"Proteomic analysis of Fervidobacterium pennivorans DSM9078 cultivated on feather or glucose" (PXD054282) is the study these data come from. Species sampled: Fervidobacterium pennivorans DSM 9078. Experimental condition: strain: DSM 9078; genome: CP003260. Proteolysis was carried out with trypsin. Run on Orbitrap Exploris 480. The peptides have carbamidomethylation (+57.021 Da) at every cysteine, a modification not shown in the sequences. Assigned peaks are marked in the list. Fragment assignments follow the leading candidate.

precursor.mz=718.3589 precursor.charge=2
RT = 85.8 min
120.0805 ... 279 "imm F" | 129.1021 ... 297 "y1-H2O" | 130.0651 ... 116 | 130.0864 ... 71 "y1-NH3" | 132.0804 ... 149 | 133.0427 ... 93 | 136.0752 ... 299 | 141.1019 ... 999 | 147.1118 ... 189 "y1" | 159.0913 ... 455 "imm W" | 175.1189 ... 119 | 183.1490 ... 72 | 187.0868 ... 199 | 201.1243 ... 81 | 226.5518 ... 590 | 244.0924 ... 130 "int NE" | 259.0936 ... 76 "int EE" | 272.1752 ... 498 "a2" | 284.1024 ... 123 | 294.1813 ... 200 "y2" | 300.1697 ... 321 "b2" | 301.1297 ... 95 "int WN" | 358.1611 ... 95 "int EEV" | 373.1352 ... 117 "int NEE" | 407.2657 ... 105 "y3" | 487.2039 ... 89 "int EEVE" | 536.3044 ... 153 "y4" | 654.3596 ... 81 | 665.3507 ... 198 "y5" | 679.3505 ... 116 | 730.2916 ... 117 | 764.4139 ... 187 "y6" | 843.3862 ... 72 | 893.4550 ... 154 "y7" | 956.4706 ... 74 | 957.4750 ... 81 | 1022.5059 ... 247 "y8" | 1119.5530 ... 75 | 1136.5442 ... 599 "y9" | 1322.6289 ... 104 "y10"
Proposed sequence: IWNEEVEEIFK - 99%
Calculated mass: 1434.7031 Da | Explained intensity: 57% | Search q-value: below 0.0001 | Protein: Arginine--tRNA ligase (argS, H9UA12) | Protein positions: 211-221 | Observed mass: 1434.703 Da | Order taken from the database: none